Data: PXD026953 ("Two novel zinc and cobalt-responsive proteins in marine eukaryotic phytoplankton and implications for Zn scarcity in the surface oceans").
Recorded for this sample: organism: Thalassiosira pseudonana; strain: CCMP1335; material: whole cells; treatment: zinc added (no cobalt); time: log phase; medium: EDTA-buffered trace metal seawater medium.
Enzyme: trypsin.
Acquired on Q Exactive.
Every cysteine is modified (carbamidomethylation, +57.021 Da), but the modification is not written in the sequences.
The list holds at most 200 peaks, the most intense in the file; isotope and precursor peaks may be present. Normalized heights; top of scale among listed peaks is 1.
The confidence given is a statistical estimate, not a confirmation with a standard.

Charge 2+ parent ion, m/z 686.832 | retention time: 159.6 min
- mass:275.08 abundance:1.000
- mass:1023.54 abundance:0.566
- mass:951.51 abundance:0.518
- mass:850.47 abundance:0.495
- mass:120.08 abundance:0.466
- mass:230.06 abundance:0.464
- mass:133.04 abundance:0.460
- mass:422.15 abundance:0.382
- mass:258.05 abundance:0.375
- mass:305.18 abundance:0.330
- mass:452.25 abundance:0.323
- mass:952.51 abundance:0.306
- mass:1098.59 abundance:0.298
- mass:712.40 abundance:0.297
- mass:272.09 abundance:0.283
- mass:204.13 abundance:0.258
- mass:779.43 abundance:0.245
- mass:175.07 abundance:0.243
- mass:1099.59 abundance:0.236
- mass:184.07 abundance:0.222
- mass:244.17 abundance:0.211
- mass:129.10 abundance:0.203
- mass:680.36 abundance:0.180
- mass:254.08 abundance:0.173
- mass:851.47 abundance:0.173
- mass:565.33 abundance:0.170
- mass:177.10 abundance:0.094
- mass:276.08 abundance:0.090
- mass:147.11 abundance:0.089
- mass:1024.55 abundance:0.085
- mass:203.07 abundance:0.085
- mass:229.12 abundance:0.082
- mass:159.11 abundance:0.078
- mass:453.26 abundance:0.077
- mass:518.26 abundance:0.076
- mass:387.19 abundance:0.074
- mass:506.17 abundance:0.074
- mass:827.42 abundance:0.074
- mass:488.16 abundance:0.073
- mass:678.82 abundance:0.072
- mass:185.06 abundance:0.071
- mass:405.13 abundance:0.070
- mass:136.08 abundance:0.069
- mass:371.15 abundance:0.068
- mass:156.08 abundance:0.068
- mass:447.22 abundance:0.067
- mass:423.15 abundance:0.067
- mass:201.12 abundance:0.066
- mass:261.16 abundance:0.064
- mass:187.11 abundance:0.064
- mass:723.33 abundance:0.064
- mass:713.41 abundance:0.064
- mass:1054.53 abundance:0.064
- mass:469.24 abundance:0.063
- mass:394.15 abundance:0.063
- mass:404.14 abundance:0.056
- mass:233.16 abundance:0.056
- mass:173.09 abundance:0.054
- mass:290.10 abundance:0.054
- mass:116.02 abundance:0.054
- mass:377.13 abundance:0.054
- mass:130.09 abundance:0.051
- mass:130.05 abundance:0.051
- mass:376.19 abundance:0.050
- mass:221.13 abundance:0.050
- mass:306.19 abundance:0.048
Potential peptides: {"CNFTAVDIFTGK": "confident"}
Modifications: only the fixed ones; Share of listed intensity explained: 64%; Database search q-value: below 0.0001
Explained peaks: y1 (147.11) | y2 (204.13) | y3 (305.18) | y4 (452.25) | y5 (565.33) | y6 (680.36) | y7 (779.43) | y8 (850.47) | y9 (951.51) | y10 (1098.59) | b2 (275.08) | b3 (422.15) | y1-H2O (129.10) | y1-NH3 (130.09) | y2-NH3 (187.11) | b2-NH3 (258.05) | b3-H2O (404.14) | b3-NH3 (405.13) | b4-NH3 (506.17) | a1 (133.04) | a3 (394.15) | internal TA (173.09) | internal DI-CO (201.12) | internal DI (229.12) | internal IF-CO (233.16) | internal IF (261.16) | internal DIF (376.19) | internal TAVD (387.19) | F immonium (120.08) | b2 iso1 (276.08) | y3 iso1 (306.19) | b3 iso1 (423.15) | y4 iso1 (453.26) | y8 iso1 (851.47) | y9 iso1 (952.51)